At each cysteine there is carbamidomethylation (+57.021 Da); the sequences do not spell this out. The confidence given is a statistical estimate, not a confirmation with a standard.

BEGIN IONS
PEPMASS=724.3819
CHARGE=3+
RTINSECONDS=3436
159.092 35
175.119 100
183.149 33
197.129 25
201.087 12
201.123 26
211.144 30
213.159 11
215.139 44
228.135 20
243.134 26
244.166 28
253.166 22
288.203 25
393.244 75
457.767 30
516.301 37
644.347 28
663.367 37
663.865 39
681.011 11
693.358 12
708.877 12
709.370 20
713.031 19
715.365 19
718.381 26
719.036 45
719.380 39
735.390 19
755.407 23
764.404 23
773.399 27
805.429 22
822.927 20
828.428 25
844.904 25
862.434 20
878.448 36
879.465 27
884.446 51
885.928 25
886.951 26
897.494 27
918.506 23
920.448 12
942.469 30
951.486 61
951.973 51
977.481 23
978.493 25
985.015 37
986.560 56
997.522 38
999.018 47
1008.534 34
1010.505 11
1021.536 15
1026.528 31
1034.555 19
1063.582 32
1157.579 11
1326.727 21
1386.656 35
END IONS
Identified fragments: 175.119 is y1, 215.139 is int. EI-CO, 228.135 is int. QV, 243.134 is int. EI, 253.166 is b2-NH3, 288.203 is y2, 393.244 is y6++, 457.767 is y7++, 516.301 is y4, 644.347 is y10++, 708.877 is y11++, 718.381 is precursor-H2O+++, 755.407 is b6, 773.399 is y12++, 822.927 is y13++, 828.428 is b13++, 878.448 is y14-NH3++, 884.446 is b7, 886.951 is y14++, 897.494 is y7-NH3, 942.469 is b15++, 951.486 is y15++, 997.522 is b8, 999.018 is b16++, 1026.528 is y8-NH3, 1157.579 is y9-NH3, 1386.656 is b11
Top hit: LREQVEEIMEEIRPMLR
Confidence: confident
Could also be: none found
PTMs: none | Precursor error: +0.0 ppm | Share of listed intensity explained: 49% | Residues the ladder does not order: L1-R2, M9-E10, I12-R13, P14-M15

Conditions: The specimen is from Frankia alni. Experimental condition: strain: ACN14a. Digestion of the proteins employed trypsin. What were the spectra measured on? Q Exactive HF.